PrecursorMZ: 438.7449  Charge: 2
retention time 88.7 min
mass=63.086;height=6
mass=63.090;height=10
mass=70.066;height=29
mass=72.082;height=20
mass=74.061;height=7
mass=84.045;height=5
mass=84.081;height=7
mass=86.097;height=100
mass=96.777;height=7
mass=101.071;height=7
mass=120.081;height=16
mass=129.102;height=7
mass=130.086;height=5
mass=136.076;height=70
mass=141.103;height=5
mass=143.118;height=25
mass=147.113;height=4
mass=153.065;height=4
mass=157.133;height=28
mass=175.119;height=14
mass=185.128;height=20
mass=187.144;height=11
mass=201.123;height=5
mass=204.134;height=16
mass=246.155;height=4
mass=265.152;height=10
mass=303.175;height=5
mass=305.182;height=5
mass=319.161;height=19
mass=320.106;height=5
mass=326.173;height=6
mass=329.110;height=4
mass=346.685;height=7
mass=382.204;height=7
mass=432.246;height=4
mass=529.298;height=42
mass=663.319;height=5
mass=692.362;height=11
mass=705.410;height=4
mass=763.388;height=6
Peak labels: 147.113 (y1), 319.161 (y2), 432.246 (y3), 529.298 (y4), 265.152 (y4(2+)), 692.362 (y5), 346.685 (y5(2+)), 382.204 (y6(2+)), 185.128 (b2), 129.102 (y1-H2O), 130.086 (y1-NH3), 157.133 (a2), 70.066 (imm P), 84.081 (imm K-NH3), 86.097 (imm L/I), 136.076 (imm Y)
Peptide matches:
* LAYPID[Carbamidomethyl]K (moderate, 75%)
Precursor neutral mass: 875.475 Da

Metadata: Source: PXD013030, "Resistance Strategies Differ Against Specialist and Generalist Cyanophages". Conditions of this sample: organism: Synechococcus; treatment: cyanophage infection. Proteolysis was carried out with trypsin. Run on Q Exactive, fragmented with HCD.